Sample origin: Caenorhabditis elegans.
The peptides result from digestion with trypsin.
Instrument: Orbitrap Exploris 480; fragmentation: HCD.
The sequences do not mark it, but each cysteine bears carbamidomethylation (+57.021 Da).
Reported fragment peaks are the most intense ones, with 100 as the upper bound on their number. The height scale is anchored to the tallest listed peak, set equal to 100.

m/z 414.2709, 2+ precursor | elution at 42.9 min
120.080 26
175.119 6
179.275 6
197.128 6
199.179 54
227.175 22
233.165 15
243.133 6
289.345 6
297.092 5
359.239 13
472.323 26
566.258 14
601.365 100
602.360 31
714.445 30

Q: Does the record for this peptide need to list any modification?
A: Nope.

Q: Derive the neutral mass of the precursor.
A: 826.527 Da. Working: subtract the proton mass 1.00728 from the m/z, then multiply by 2.

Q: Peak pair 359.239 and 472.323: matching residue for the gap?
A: With a residue mass of 113.084, leucine or isoleucine (L/I) matches the gap of 113.084.

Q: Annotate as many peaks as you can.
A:
y1 +R: 175.119
y3 +AL: 359.239
y4 +I: 472.323
y5 +E: 601.365
y6 +L: 714.445
b2 +LL: 227.175
a2: 199.179
int. LE: 243.133

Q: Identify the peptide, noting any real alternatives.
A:
  LLEIALR	almost certain, 98%

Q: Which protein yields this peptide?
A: tRNA (32-2'-O)-methyltransferase regulator THADA (CELE_Y92H12A.5, W6RTG0), residues 967 to 973.

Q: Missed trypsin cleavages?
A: None.

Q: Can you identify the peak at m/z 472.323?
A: What appears at m/z 472.323 is y4, namely the last 4 residues (IALR), charge 1+.